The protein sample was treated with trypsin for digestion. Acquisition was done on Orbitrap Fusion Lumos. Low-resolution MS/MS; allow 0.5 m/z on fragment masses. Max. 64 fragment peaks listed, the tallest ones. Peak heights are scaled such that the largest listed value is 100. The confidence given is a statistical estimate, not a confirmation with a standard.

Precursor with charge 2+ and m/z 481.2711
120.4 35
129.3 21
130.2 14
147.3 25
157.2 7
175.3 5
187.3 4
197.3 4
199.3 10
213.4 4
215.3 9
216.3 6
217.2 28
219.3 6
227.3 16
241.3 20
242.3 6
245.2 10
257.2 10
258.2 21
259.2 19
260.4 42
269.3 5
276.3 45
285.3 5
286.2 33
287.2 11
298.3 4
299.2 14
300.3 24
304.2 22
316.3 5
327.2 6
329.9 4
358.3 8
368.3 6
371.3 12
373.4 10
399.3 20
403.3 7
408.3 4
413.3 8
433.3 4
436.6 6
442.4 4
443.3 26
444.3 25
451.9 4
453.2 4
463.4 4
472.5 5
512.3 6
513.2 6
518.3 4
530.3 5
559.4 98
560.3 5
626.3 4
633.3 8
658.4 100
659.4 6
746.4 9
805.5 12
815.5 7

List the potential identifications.
(+42.01)-NFVDAIIK (0.85)

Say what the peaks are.
| m/z | ion |
|---|---|
| 147.3 | y1 |
| 260.4 | y2 |
| 373.4 | y3 |
| 444.3 | y4 |
| 559.4 | y5 |
| 658.4 | y6 |
| 805.5 | y7 |
| 157.2 | b1 |
| 304.2 | b2 |
| 518.3 | b4 |
| 815.5 | b7 |
| 286.2 | b2-H2O |
| 276.3 | a2 |
| 560.3 | y5 isotope |
| 659.4 | y6 isotope |

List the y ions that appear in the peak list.
y1, y2, y3, y4, y5, y6 and y7.

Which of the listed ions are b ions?
b1, b2, b4 and b7.